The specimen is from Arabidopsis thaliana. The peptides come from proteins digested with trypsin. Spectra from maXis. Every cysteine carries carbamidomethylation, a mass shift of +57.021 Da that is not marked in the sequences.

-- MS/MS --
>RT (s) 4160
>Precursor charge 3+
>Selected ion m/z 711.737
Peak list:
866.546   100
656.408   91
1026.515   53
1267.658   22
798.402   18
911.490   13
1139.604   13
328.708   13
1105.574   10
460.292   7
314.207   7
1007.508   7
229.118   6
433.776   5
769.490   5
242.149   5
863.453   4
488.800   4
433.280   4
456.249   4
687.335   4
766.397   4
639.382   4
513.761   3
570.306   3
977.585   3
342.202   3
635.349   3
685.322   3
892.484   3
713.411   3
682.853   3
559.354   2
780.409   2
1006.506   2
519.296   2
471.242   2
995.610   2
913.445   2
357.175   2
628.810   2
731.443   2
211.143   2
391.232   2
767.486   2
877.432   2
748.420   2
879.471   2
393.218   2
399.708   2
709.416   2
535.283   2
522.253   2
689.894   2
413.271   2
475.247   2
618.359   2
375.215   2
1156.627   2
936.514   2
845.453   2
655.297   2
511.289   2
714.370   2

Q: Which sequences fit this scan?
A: YPPPTELLDLQPLPVTALR [probable]

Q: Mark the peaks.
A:
* 211.143 = internal PL
* 229.118 = internal LD
* 242.149 = internal LQ
* 328.708 = y6^2
* 342.202 = internal LLD
* 357.175 = internal DLQ
* 433.776 = y8^2
* 460.292 = y4
* 471.242 = internal ELLD
* 488.800 = y9-H2O^2
* 522.253 = internal PPPTE
* 559.354 = y5
* 639.382 = y6-NH3
* 656.408 = y6
* 685.322 = b6
* 769.490 = y7
* 798.402 = b7
* 866.546 = y8
* 911.490 = b8
* 977.585 = y9-NH3
* 1026.515 = b9
* 1139.604 = b10
* 1267.658 = b11

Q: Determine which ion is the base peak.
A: The ion y8 gives the peak at m/z 866.546; it corresponds to the last 8 residues (PLPVTALR), charge 1+.

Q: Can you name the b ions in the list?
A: b6, b7, b8, b9, b10 and b11.